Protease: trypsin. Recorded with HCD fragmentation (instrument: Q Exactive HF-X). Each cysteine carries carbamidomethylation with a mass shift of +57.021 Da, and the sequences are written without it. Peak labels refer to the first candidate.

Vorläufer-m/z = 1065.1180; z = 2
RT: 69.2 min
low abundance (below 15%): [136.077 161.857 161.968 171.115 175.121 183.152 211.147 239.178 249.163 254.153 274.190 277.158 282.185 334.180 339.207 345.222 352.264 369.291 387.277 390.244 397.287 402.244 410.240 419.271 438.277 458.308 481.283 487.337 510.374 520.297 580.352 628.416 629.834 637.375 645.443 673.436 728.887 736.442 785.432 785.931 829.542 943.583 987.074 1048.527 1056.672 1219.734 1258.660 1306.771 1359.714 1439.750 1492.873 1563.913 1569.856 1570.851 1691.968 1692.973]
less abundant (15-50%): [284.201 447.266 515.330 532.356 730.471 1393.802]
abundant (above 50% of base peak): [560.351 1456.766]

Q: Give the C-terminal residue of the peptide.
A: Arginine (R)

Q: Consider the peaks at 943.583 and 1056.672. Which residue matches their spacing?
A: The gap equals 113.089 and corresponds to leucine or isoleucine (L/I), which has a residue mass of 113.084.

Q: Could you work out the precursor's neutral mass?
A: The neutral mass is 2128.221 Da, from (m/z − 1.00728) × 2.

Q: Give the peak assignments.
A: 175.121 y1, 274.190 y2, 387.277 y3, 730.471 y6, 829.542 y7, 943.583 y8, 1056.672 y9, 1219.734 y10, 1306.771 y11, 1393.802 y12, 1492.873 y13, 1563.913 y14, 1691.968 y15, 987.074 y18++, 254.153 b3, 438.277 b5, 637.375 b7, 736.442 b8, 282.185 int. PIA, 481.283 int. PIAQA, 580.352 int. PIAQAV, 136.077 imm Y, 1692.973 y15 isotope

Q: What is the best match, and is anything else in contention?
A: GVPIAQAVSSYLNVPFVIVR, fairly confident, 90%
Likely interfering peptide: GILYLIPTPIGNLEDMTLR, 2+, precursor 1065.10. Ions: 171.115 b2, 284.201 b3, 447.266 b4, 520.297 y4, 560.351 b5, 673.436 b6, 1048.527 y9, 1258.660 y11, 1359.714 y12, 1456.766 y13, 1569.856 y14